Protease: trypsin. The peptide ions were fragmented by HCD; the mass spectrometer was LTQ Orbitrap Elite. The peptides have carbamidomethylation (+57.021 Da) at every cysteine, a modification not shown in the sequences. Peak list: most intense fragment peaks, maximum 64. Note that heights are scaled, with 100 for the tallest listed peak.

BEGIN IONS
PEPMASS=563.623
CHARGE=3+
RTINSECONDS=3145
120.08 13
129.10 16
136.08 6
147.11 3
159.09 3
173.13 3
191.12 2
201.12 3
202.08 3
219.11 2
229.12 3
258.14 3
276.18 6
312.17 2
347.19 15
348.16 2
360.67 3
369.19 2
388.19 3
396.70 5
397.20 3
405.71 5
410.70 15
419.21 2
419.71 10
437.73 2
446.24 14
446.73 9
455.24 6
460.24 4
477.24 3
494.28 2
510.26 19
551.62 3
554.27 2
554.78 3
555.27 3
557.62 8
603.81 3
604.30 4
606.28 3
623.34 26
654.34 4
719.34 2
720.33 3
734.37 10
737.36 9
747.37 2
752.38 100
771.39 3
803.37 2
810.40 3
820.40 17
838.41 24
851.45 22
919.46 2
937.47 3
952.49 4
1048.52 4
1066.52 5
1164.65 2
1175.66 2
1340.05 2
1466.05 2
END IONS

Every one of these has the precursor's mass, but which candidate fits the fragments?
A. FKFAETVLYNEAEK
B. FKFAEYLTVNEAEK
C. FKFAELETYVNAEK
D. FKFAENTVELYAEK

D fits best. Matched b and y ions: 6 for A, 6 for B, 7 for C and 16 for D.

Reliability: 99%
Labelled peaks: y1 at 147.11, y3 at 347.19, y4 at 510.26, y5 at 623.34, y5²⁺ at 312.17, y6 at 752.38, y7 at 851.45, y8 at 952.49, y13²⁺ at 771.39, b4 at 494.28, b6 at 737.36, b6²⁺ at 369.19, b7 at 838.41, b7²⁺ at 419.71, b8 at 937.47, b9 at 1066.52, y1-H2O at 129.10, y2-H2O at 258.14, y6-H2O at 734.37, b6-NH3 at 720.33, b6-NH3²⁺ at 360.67, b7-H2O at 820.40, b7-H2O²⁺ at 410.70, b8-H2O at 919.46, b8-H2O²⁺ at 460.24, b9-H2O at 1048.52, parent-H2O³⁺ at 557.62, int TV-CO at 173.13, int FA-CO at 191.12, int TV at 201.12, int FA at 219.11, int VE at 229.12, int FAE at 348.16, int ELYA at 477.24, imm(F) at 120.08, imm(Y) at 136.08